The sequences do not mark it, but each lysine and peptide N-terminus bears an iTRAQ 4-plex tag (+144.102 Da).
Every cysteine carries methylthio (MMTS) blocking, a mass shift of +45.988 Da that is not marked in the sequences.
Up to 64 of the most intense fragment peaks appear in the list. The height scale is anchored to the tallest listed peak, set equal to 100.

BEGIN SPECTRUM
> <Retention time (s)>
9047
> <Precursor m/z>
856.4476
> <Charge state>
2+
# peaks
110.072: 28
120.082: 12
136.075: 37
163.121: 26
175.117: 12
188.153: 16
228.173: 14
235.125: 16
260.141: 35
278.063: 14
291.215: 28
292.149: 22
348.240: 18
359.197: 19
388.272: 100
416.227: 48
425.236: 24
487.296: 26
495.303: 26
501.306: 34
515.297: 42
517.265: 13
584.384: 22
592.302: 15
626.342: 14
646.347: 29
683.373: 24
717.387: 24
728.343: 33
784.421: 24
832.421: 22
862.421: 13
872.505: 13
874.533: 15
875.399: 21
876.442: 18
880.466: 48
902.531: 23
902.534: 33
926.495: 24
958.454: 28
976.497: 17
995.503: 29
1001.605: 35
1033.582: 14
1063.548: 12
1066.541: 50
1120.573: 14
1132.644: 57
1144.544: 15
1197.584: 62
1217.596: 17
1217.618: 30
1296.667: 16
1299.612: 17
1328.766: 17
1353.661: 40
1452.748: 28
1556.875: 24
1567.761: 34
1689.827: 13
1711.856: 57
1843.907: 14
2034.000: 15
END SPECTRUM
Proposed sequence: DVGVMADYALNMLR (confidence 0.99)
Modified residues: only the fixed ones | Theoretical neutral mass: 1710.8555 Da | Error: +14.7 ppm | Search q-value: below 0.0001 | Measured neutral mass: 1710.881 Da | Stretches of unproven order: Y8-L13
Marked peaks: 175.117 y1+, 880.466 y7+, 995.503 y8+, 1066.541 y9+, 1197.584 y10+, 1296.667 y11+, 1353.661 y12+, 1452.748 y13+, 260.141 b1+, 416.227 b3+, 515.297 b4+, 646.347 b5+, 717.387 b6+, 136.075 imm(Y)

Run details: The material is from Acidithiobacillus ferrooxidans ATCC 53993. The proteins had been digested by trypsin. Recorded on TripleTOF 5600.